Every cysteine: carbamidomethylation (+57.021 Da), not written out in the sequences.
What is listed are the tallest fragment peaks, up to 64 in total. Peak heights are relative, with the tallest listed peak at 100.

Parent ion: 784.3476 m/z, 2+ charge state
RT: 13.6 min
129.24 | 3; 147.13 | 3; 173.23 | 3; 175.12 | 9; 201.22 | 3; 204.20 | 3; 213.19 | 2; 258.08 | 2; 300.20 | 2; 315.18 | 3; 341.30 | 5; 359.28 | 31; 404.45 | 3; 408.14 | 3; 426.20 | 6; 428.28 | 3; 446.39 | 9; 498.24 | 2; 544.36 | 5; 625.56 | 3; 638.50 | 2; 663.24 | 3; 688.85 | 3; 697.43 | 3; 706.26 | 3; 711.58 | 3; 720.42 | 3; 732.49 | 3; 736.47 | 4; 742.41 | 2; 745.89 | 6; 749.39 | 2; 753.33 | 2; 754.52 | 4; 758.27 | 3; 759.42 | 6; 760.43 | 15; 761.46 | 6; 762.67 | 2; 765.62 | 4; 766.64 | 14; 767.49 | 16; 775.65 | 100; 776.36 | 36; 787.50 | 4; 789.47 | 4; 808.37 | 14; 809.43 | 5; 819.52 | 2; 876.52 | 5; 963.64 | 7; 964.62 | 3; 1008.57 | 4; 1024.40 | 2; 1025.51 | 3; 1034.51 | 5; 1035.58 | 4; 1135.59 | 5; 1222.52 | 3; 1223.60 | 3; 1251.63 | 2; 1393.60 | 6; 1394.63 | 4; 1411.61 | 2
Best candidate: QNYHQDSEAAINR with a sodium ion in place of a proton (+21.982 Da); the site is not settled
Conf.: fairly high, 90%
Protein match: Ferritin heavy chain (FTH1, P02794) | Protein positions: 11-23 | Organism: Homo sapiens
Fragment assignments:
129.24 | 3 "none"; 147.13 | 3 "none"; 173.23 | 3 "none"; 175.12 | 9 "y1"; 201.22 | 3 "none"; 204.20 | 3 "none"; 213.19 | 2 "none"; 258.08 | 2 "none"; 300.20 | 2 "none"; 315.18 | 3 "none"; 341.30 | 5 "none"; 359.28 | 31 "none"; 404.45 | 3 "none"; 408.14 | 3 "none"; 426.20 | 6 "none"; 428.28 | 3 "none"; 446.39 | 9 "none"; 498.24 | 2 "none"; 544.36 | 5 "y5"; 625.56 | 3 "none"; 638.50 | 2 "none"; 663.24 | 3 "none"; 688.85 | 3 "none"; 697.43 | 3 "none"; 706.26 | 3 "none"; 711.58 | 3 "none"; 720.42 | 3 "y12++"; 732.49 | 3 "none"; 736.47 | 4 "none"; 742.41 | 2 "y7-H2O"; 745.89 | 6 "none"; 749.39 | 2 "none"; 753.33 | 2 "none"; 754.52 | 4 "none"; 758.27 | 3 "none"; 759.42 | 6 "none"; 760.43 | 15 "y7"; 761.46 | 6 "y7 isotope"; 762.67 | 2 "none"; 765.62 | 4 "none"; 766.64 | 14 "none"; 767.49 | 16 "none"; 775.65 | 100 "precursor-H2O++"; 776.36 | 36 "none"; 787.50 | 4 "none"; 789.47 | 4 "none"; 808.37 | 14 "b6"; 809.43 | 5 "b6 isotope"; 819.52 | 2 "none"; 876.52 | 5 "none"; 963.64 | 7 "none"; 964.62 | 3 "none"; 1008.57 | 4 "none"; 1024.40 | 2 "b8"; 1025.51 | 3 "y9"; 1034.51 | 5 "none"; 1035.58 | 4 "none"; 1135.59 | 5 "none"; 1222.52 | 3 "none"; 1223.60 | 3 "none"; 1251.63 | 2 "none"; 1393.60 | 6 "b12"; 1394.63 | 4 "b12 isotope"; 1411.61 | 2 "none"

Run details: The sample analysed here came from Homo sapiens. Proteins were proteolysed with trypsin. Run on Orbitrap Fusion, fragmented with HCD. Fragment m/z values are accurate only to about 0.5.